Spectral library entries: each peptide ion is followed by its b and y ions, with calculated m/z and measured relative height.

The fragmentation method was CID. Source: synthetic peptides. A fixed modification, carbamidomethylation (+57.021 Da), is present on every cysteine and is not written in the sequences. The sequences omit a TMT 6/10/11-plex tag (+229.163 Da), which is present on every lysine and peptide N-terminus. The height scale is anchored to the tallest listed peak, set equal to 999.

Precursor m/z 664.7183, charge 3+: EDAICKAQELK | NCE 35
359.213		80 [b1]
376.276		190 [y1]
474.240		529 [b2]
489.360		230 [y2]
545.277		180 [b3]
588.328		270 [b6²⁺]
618.402		140 [y3]
623.847		240 [b7²⁺]
658.361		90 [b4]
667.897		20 [y7²⁺]
687.876		210 [b8²⁺]
724.439		80 [y8²⁺]
746.461		140 [y4]
752.398		470 [b9²⁺]
759.958		999 [y9²⁺]
808.940		280 [b10²⁺]
817.498		490 [y5]
818.392		190 [b5]
1174.756		20 [y6]
1246.687		20 [b7]

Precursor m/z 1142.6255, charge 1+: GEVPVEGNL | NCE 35
416.234		430 [b2]
432.209		10 [y4]
515.303		999 [b3]
612.355		130 [b4]
628.330		330 [y6]
711.424		410 [b5]
727.398		70 [y7]
840.466		979 [b6]
897.488		220 [b7]
1011.531		500 [b8]

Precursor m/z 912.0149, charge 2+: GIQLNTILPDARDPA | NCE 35
287.192		10 [b1]
400.276		30 [b2]
458.236		20 [y4]
528.334		70 [b3]
529.273		350 [y5]
641.418		40 [b4]
741.353		100 [y7]
755.461		60 [b5]
761.451		50 [b12²⁺]
818.965		999 [b13²⁺]
854.437		80 [y8]
856.509		80 [b6]
867.491		90 [b14²⁺]
967.521		20 [y9]
969.593		150 [b7]
1068.568		30 [y10]
1082.677		240 [b8]
1179.730		10 [b9]
1182.611		40 [y11]
1294.757		330 [b10]
1295.695		190 [y12]
1423.754		20 [y13]

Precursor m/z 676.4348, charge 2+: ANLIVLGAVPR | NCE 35
272.172		280 [y2]
301.207		290 [b1]
371.240		140 [y3]
415.250		460 [b2]
442.277		90 [y4]
499.299		579 [y5]
526.335		20 [y10²⁺]
528.334		689 [b3]
612.383		549 [y6]
641.418		999 [b4]
711.451		869 [y7]
740.487		869 [b5]
824.535		839 [y8]
853.571		450 [b6]
910.592		240 [b7]
937.619		320 [y9]
981.629		669 [b8]
1051.662		759 [y10]
1080.698		749 [b9]
1177.751		40 [b10]

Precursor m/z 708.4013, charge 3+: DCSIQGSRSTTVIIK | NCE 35
245.184		64 [y2²⁺]
301.726		32 [y3²⁺]
345.197		258 [b1]
376.276		999 [y1]
489.360		612 [y2]
505.228		290 [b2]
567.282		354 [b8²⁺]
573.874		193 [y8²⁺]
592.260		193 [b3]
602.444		870 [y3]
610.798		129 [b9²⁺]
617.390		161 [y9²⁺]
645.901		290 [y10²⁺]
661.322		129 [b10²⁺]
701.512		354 [y4]
711.846		64 [b11²⁺]
761.380		290 [b12²⁺]
766.472		161 [y12²⁺]
802.560		161 [y5]
809.988		258 [y13²⁺]
817.922		774 [b13²⁺]
833.402		354 [b5]
874.464		838 [b14²⁺]
890.003		612 [y14²⁺]
890.424		709 [b6]
903.608		97 [y6]
977.456		97 [b7]
990.640		258 [y7]
1133.557		32 [b8]
1521.753		32 [b12]
1634.837		32 [b13]

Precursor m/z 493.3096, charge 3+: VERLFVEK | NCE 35
188.642		40 [y1²⁺]
302.697		20 [y3²⁺]
307.695		470 [b3²⁺]
329.239		110 [b1]
364.237		70 [b4²⁺]
376.276		579 [y1]
437.771		120 [b5²⁺]
458.281		230 [b2]
487.305		130 [b6²⁺]
505.318		999 [y2]
510.824		450 [y6²⁺]
551.827		559 [b7²⁺]
575.345		190 [y7²⁺]
604.387		539 [y3]
614.382		20 [b3]
751.455		190 [y4]
864.539		140 [y5]
874.535		20 [b5]
973.603		20 [b6]
1102.646		20 [b7]

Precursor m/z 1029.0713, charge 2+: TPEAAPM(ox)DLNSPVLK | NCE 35
331.218		200 [b1]
376.276		200 [y1]
489.360		160 [y2]
557.313		240 [b3]
588.428		10 [y3]
628.350		410 [b4]
679.881		100 [y10²⁺]
685.481		430 [y4]
699.387		799 [b5]
772.513		250 [y5]
796.440		20 [b6]
863.966		220 [y14²⁺]
886.556		180 [y6]
943.476		20 [b7]
999.640		999 [y7]
1058.503		430 [b8]
1114.667		80 [y8]
1171.587		80 [b9]
1285.630		90 [b10]
1358.755		669 [y10]
1372.662		110 [b11]
1429.792		150 [y11]
1500.829		130 [y12]
1568.783		60 [b13]
1681.867		150 [b14]
1726.925		260 [y14]

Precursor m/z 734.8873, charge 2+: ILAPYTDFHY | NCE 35
319.140		200 [y2]
343.254		100 [b1]
456.338		160 [b2]
466.208		250 [y3]
527.375		410 [b3]
581.235		40 [y4]
624.428		20 [b4]
644.350		999 [b9²⁺]
682.283		50 [y5]
787.492		100 [b5]
888.539		70 [b6]
942.399		140 [y7]
1003.566		879 [b7]
1013.436		50 [y8]
1126.520		70 [y9]
1150.635		909 [b8]

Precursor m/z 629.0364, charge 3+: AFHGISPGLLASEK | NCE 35
293.171		20 [b3²⁺]
301.207		10 [b1]
321.682		60 [b4²⁺]
376.276		250 [y1]
378.224		40 [b5²⁺]
421.740		130 [b6²⁺]
448.276		30 [b2]
470.266		30 [b7²⁺]
498.777		250 [b8²⁺]
505.318		250 [y2]
522.319		589 [y8²⁺]
555.319		629 [b9²⁺]
565.835		170 [y9²⁺]
585.335		80 [b3]
592.350		719 [y3]
611.861		999 [b10²⁺]
642.356		30 [b4]
647.379		609 [b11²⁺]
650.887		20 [y11²⁺]
663.387		679 [y4]
690.896		170 [b12²⁺]
755.440		490 [b5]
776.472		280 [y5]
842.472		330 [b6]
889.556		40 [y6]
946.577		30 [y7]
1043.630		100 [y8]
1109.630		20 [b9]
1130.662		30 [y9]

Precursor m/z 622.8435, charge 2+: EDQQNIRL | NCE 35
288.203		30 [y2]
359.213		110 [b1]
401.287		30 [y3]
474.240		999 [b2]
515.330		30 [y4]
557.296		390 [b7²⁺]
602.298		120 [b3]
643.389		30 [y5]
730.357		130 [b4]
771.447		959 [y6]
844.400		250 [b5]
886.474		150 [y7]
957.484		140 [b6]

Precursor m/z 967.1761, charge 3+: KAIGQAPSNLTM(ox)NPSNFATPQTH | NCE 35
327.664		40 [y6²⁺]
329.736		10 [b2²⁺]
385.183		10 [y3]
386.278		20 [b3²⁺]
414.789		10 [b4²⁺]
478.818		110 [b5²⁺]
482.236		390 [y4]
514.337		190 [b6²⁺]
550.262		10 [y10²⁺]
562.863		20 [b7²⁺]
583.283		140 [y5]
587.428		50 [b1]
606.379		50 [b8²⁺]
607.283		10 [y11²⁺]
654.321		90 [y6]
658.465		40 [b2]
663.401		270 [b9²⁺]
719.943		230 [b10²⁺]
731.325		20 [y13²⁺]
770.467		250 [b11²⁺]
771.549		130 [b3]
801.389		100 [y7]
828.571		40 [b4]
843.984		80 [b12²⁺]
844.888		110 [y15²⁺]
888.404		20 [y16²⁺]
901.006		669 [b13²⁺]
915.432		70 [y8]
936.931		140 [y17²⁺]
949.532		70 [b14²⁺]
956.629		80 [b5]
993.048		80 [b15²⁺]
1002.464		50 [y9]
1027.666		390 [b6]
1036.479		20 [y19²⁺]
1050.070		90 [b16²⁺]
1064.990		20 [y20²⁺]
1099.517		340 [y10]
1123.604		290 [b17²⁺]
1124.719		120 [b7]
1157.050		10 [y22²⁺]
1159.122		410 [b18²⁺]
1209.646		999 [b19²⁺]
1211.751		60 [b8]
1213.560		130 [y11]
1322.202		20 [b21²⁺]
1325.794		50 [b9]
1360.595		60 [y12]
1372.726		130 [b22²⁺]
1438.878		70 [b10]
1461.643		80 [y13]
1539.926		30 [b11]
1574.727		10 [y14]
1686.961		20 [b12]
1688.770		10 [y15]
1801.004		30 [b13]
1872.854		20 [y17]

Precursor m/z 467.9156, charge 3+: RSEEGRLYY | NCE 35
237.155		53 [b2²⁺]
301.677		315 [b3²⁺]
394.709		158 [b5²⁺]
473.303		105 [b2]
508.738		158 [y8²⁺]
529.301		105 [b7²⁺]
602.346		999 [b3]
614.330		53 [y4]
671.351		473 [y5]
800.394		263 [y6]
929.436		53 [y7]

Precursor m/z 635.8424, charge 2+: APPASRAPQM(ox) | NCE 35
301.207		611 [b1]
391.165		111 [y3]
405.245		111 [b6²⁺]
437.216		55 [y8²⁺]
485.742		555 [y9²⁺]
553.319		222 [b9²⁺]
618.303		111 [y5]
809.483		55 [b6]
873.425		111 [y8]
970.477		999 [y9]

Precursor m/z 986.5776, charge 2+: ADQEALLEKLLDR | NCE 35
301.207		42 [b1]
403.230		14 [y3]
416.234		366 [b2]
516.314		70 [y4]
544.293		84 [b3]
614.895		42 [y8²⁺]
650.414		70 [y9²⁺]
673.335		239 [b4]
714.935		28 [y10²⁺]
728.924		56 [b9²⁺]
744.373		127 [b5]
778.964		605 [y11²⁺]
785.466		127 [b10²⁺]
836.478		70 [y12²⁺]
842.008		84 [b11²⁺]
857.457		169 [b6]
873.572		295 [y5]
899.522		999 [b12²⁺]
970.541		127 [b7]
1002.615		98 [y6]
1099.583		239 [b8]
1115.699		127 [y7]
1228.783		84 [y8]
1299.820		211 [y9]
1428.862		70 [y10]
1456.841		56 [b9]
1556.921		211 [y11]
1569.925		42 [b10]
1671.948		56 [y12]
1683.009		42 [b11]
1798.036		619 [b12]